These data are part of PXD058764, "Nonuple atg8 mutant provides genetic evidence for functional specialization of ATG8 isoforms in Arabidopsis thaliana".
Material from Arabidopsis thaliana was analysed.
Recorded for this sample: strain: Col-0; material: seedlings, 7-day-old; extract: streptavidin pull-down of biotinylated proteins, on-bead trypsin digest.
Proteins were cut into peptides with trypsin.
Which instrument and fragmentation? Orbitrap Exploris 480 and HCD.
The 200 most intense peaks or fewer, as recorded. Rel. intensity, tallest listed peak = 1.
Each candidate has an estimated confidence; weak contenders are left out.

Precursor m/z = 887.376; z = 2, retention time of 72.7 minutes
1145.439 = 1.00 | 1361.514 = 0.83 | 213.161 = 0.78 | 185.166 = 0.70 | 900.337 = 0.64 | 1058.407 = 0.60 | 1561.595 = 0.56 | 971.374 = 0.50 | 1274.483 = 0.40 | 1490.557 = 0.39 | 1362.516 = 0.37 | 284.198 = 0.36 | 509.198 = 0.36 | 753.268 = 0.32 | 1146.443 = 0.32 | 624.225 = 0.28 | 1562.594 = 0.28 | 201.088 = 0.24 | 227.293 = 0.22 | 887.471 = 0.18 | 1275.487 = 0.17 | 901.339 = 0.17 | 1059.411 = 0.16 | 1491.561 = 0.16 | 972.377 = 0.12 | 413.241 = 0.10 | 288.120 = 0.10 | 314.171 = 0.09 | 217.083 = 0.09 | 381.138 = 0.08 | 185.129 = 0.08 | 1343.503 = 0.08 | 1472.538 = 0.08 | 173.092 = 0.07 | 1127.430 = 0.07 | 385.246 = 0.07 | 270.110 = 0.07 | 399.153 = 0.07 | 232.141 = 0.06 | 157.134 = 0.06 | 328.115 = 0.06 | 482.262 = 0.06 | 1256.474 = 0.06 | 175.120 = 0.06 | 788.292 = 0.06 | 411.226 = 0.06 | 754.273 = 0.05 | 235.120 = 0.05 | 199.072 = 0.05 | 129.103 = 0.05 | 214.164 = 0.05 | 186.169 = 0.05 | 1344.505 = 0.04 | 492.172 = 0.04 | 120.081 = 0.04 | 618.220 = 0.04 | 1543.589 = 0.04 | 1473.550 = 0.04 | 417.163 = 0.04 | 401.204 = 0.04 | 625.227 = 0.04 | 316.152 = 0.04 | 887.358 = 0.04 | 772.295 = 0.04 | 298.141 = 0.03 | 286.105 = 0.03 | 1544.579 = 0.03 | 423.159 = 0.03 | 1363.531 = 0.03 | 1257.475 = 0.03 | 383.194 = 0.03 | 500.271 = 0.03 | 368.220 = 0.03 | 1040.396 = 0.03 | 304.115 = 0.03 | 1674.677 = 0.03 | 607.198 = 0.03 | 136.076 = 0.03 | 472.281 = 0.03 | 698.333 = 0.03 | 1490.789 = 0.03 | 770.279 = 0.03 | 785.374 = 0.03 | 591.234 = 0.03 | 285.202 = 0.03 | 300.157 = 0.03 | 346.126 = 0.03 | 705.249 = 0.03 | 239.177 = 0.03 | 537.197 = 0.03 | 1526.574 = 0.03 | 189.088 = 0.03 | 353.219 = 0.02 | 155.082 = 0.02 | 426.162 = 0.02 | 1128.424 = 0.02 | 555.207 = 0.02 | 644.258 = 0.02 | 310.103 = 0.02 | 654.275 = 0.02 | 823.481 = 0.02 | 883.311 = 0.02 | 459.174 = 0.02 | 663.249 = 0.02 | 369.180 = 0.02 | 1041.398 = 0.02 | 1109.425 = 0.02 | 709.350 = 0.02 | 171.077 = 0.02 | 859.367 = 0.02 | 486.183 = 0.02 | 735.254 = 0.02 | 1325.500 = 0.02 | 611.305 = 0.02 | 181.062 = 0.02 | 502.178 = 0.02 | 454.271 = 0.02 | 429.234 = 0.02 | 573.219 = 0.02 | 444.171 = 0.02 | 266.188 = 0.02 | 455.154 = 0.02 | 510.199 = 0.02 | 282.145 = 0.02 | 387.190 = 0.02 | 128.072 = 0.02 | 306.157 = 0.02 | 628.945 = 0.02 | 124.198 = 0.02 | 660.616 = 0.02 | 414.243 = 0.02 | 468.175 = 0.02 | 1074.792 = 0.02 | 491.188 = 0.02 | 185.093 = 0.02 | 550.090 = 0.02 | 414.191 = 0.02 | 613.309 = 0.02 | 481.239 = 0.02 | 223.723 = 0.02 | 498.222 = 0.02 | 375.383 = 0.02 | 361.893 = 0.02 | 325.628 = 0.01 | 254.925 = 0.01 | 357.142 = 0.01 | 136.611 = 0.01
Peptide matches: {"VLAESESSAFEDQC(mmts)GR": "99%"}
Modified residues: methylthio (MMTS) blocking on C14; Chemical formula: C71H112N20O29S2; Monoisotopic mass: 1772.7345 Da; Intensity explained: 86%; Backbone bonds with an ion: 15 of 15; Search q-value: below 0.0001; Measured neutral mass: 1772.737 Da; Order not shown by the fragments: none
Identified fragments: 120.08 [Imm-F] | 157.13 [int. LA-CO] | 173.09 [int. AE-CO] | 175.12 [y1] | 185.13 [int. LA] | 185.17 [a2] | 186.17 [a2 13C] | 189.09 [int. ES-CO] | 199.07 [int. ES-H2O] | 201.09 [int. AE] | 213.16 [b2] | 214.16 [b2 13C] | 217.08 [int. ES] | 232.14 [y2] | 266.19 [b3-H2O] | 270.11 [int. AES-H2O] | 284.20 [b3] | 285.20 [b3 13C] | 286.11 [int. SES-H2O] | 288.12 [int. AES] | 304.12 [int. SES] | 314.17 [int. LAE] | 328.12 [int. ESE-H2O] | 346.13 [int. ESE] | 381.14 [y3] | 385.25 [a4] | 401.20 [int. LAES] | 413.24 [b4] | 414.24 [b4 13C] | 417.16 [int. AESE] | 472.28 [a5] | 482.26 [b5-H2O] | 491.19 [y4-H2O] | 492.17 [y4-NH3] | 500.27 [b5] | 509.20 [y4] | 510.20 [y4 13C] | 573.22 [y10++] | 607.20 [y5-NH3] | 611.31 [b6-H2O] | 624.23 [y5] | 625.23 [y5 13C] | 698.33 [b7-H2O] | 735.25 [y6-H2O] | 753.27 [y6] | 754.27 [y6 13C] | 772.30 [y14-H2O++] | 785.37 [b8-H2O] | 883.31 [y7-NH3] | 900.34 [y7] | 901.34 [y7 13C] | 971.37 [y8] | 972.38 [y8 13C] | 1040.40 [y9-H2O] | 1041.40 [y9-H2O 13C] | 1058.41 [y9] | 1059.41 [y9 13C] | 1127.43 [y10-H2O] | 1128.42 [y10-H2O 13C] | 1145.44 [y10] | 1146.44 [y10 13C] | 1256.47 [y11-H2O] | 1257.48 [y11-H2O 13C] | 1274.48 [y11] | 1275.49 [y11 13C] | 1343.50 [y12-H2O] | 1344.51 [y12-H2O 13C] | 1361.51 [y12] | 1362.52 [y12 13C] | 1363.53 [y12 13C2] | 1472.54 [y13-H2O] | 1473.55 [y13-H2O 13C] | 1490.56 [y13] | 1491.56 [y13 13C] | 1543.59 [y14-H2O] | 1561.60 [y14] | 1562.59 [y14 13C] | 1674.68 [y15]